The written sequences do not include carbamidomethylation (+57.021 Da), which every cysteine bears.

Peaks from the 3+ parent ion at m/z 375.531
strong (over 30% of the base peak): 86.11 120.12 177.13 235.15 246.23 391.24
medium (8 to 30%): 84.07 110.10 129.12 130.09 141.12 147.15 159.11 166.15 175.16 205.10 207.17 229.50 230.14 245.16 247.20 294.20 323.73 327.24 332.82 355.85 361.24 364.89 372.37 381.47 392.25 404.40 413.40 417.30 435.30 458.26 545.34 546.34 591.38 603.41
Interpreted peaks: 147.15 (y1), 294.20 (y2), 391.24 (y3), 591.38 (y5), 364.89 (y6++), 413.40 (y7++), 129.12 (y1-H2O), 86.11 (imm L/I), 110.10 (imm H), 392.25 (y3 13C)
Candidates, best first:
  IGEPHTVPM[Oxidation]K (0.99)
Mods: oxidation on M9 | Formula: C49H81N13O15S | Calculated mass: 1123.5696 Da | Intensity explained: 35% | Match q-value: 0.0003 | Neutral mass: 1123.571 Da

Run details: Sample source (organism): Toxoplasma gondii. The enzyme used for digestion was trypsin. These spectra were measured on Orbitrap Eclipse. The fragment scans are low resolution (about ±0.5 m/z).